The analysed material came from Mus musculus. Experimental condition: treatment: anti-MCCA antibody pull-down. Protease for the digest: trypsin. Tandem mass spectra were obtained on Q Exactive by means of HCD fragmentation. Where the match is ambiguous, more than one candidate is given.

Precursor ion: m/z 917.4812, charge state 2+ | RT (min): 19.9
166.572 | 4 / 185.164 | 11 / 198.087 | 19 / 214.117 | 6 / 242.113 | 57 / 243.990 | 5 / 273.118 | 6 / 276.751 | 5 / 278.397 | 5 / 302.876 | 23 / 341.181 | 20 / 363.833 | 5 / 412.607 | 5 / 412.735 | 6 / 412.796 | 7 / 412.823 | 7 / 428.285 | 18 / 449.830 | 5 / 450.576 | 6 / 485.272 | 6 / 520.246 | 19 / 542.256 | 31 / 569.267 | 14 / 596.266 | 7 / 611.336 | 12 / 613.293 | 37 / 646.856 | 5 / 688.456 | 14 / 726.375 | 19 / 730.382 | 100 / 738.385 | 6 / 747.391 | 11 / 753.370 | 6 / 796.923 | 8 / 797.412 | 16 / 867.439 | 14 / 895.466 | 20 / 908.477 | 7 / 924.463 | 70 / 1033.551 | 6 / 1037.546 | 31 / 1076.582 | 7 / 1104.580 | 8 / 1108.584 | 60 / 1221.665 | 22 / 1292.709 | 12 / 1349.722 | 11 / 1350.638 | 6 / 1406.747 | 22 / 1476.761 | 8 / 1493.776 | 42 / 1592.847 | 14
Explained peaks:
214.117 a2
242.113 b2
273.118 int. SGGA
341.181 b3
520.246 y6
542.256 b6
596.266 b7-NH3
611.336 y13++
613.293 b7
646.856 y14++
726.375 b8
730.382 y8
738.385 y17-H2O++
747.391 y17++
796.923 y18++
797.412 b9
867.439 y9
908.477 p-H2O++
924.463 y10
1037.546 y11
1076.582 a12
1104.580 b12
1108.584 y12
1221.665 y13
1292.709 y14
1349.722 y15
1406.747 y16
1476.761 y17-NH3
1493.776 y17
1592.847 y18
Likeliest peptide: [Delta:H(2)C(2)]-TNVSGGAIALGHPLGGSGSR (fair)
Observed mass: 1832.948 Da